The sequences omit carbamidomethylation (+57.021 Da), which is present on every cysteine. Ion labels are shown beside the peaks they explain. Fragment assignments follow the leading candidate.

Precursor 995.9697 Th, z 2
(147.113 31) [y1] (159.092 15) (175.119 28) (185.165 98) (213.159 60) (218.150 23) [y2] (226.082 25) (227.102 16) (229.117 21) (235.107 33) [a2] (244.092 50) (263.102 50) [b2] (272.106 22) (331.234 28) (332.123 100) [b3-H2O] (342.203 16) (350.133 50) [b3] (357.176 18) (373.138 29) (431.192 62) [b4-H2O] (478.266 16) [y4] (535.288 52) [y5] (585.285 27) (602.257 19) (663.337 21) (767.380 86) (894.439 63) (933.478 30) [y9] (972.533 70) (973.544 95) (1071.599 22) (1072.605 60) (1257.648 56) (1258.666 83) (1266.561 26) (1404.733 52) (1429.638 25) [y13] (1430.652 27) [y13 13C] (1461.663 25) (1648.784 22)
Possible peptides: {"DFSVIYDSMNGVQGPYAK": "99%"}
Molecular formula: C89H131N21O29S; Error: +5.3 ppm; Neutral mass: 1989.925 Da; Residues the ladder does not order: D1-F2, V4-I5, Y6-M9, N10-Q13, P15-Y16

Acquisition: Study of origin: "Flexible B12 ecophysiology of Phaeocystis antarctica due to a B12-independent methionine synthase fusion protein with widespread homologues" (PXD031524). The sample was sourced from Phaeocystis antarctica. The digesting enzyme was trypsin. Which instrument? Q Exactive.